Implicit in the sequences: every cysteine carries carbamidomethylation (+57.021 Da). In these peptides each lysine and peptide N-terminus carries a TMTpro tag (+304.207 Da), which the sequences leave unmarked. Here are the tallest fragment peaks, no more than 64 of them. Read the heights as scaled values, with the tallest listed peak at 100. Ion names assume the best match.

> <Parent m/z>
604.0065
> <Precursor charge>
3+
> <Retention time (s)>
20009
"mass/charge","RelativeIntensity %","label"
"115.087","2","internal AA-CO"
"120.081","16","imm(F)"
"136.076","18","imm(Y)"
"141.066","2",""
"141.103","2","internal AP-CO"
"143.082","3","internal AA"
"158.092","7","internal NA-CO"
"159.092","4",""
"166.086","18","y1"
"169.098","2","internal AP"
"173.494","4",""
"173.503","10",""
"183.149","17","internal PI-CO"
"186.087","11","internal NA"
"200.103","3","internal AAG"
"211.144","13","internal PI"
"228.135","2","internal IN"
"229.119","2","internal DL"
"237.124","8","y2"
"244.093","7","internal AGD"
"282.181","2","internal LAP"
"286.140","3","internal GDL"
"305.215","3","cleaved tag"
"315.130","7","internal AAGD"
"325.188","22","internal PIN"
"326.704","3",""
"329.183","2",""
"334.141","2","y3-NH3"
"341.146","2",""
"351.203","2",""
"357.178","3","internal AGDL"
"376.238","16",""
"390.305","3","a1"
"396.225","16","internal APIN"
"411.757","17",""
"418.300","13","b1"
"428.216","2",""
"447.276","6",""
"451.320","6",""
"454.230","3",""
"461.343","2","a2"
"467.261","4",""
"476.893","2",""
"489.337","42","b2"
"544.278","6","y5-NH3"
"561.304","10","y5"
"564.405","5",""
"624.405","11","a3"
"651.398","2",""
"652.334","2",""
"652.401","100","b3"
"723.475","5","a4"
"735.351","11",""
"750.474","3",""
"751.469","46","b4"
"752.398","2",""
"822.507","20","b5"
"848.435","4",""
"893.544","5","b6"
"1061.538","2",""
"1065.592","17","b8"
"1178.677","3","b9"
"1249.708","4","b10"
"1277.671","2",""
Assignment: LAYVAAGDLAPINAF
Est. probability: 99%
Close rivals: n/a
Modified residues: only the fixed ones | Calculated mass: 1808.9997 Da | Mass error: -1.1 ppm | Source protein: Ubiquitin-like modifier-activating enzyme 1 (Uba1, Q02053)

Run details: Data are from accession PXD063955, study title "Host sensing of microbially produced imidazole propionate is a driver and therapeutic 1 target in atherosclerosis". The biological source of the sample is Mus musculus. Cleaved with trypsin. The instrument was Orbitrap Fusion, and the fragmentation method was HCD.